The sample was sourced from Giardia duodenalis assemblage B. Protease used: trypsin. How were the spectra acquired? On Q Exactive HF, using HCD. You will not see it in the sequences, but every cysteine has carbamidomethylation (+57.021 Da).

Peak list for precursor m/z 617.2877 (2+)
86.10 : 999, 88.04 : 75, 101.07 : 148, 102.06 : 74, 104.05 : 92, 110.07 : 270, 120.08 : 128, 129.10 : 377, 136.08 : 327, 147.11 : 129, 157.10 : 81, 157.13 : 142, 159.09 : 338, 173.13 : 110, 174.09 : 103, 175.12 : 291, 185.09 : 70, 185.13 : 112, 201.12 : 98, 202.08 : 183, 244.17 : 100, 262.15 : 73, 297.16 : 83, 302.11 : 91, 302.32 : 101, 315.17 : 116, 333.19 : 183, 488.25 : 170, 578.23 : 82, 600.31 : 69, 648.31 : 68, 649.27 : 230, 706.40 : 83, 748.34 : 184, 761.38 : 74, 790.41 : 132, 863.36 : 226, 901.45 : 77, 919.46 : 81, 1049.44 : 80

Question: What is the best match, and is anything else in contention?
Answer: LAWDVANCER (99%)

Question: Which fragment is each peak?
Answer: imm(L/I) at 86.10 | imm(W) at 159.09 | y1 at 175.12 | y5 at 649.27 | y7 at 863.36 | y6 at 748.34 | a2 at 157.13 | b2 at 185.13 | internal-WD at 302.11 | y4 at 578.23 | y8 at 1049.44 | imm(D) at 88.04 | imm(E) at 102.06

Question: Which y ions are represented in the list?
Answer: y1, y4, y5, y6, y7 and y8.

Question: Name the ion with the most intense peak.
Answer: The peak at m/z 86.10 comes from imm(L/I), that is, the immonium ion of leucine or isoleucine.

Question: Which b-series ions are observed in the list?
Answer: b2.